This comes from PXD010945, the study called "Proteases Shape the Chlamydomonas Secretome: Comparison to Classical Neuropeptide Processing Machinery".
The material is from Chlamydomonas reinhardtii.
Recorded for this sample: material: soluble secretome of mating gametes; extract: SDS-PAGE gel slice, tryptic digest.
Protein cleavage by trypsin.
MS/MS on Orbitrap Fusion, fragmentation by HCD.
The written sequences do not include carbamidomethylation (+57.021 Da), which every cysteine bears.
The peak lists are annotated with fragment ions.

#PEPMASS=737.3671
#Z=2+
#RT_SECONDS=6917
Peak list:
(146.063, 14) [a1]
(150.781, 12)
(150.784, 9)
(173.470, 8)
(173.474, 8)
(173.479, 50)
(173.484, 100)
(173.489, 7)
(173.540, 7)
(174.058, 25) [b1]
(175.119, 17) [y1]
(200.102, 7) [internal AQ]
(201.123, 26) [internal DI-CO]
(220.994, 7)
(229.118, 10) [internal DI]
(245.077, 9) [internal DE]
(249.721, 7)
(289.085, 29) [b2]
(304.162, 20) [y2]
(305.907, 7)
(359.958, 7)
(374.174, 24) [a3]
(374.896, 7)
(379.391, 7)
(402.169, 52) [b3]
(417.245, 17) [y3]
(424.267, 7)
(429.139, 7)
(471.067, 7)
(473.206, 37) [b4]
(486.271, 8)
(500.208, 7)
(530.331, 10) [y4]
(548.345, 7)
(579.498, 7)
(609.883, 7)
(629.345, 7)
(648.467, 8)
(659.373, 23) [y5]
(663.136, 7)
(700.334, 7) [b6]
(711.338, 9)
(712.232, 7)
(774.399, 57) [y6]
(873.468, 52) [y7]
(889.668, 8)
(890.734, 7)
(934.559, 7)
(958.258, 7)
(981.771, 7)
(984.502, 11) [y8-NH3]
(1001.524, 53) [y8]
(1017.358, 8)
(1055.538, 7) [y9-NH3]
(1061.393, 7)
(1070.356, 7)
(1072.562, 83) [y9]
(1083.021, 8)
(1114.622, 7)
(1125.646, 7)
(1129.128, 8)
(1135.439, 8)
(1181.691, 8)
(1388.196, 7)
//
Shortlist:
- [+42.0106]-MDIAQVDEIIER, probability 0.99
PTMs: acetylation on the N-terminus | Monoisotopic mass: 1472.7181 Da | Error: +1.1 ppm | Bonds covered: 11 of 11 | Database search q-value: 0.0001 | From protein: Serine/threonine-protein phosphatase (CHLRE_06g292550v5, Q9XGU3) | Position in protein: 1-12 | Taxon: Chlamydomonas reinhardtii | Measured neutral mass: 1472.720 Da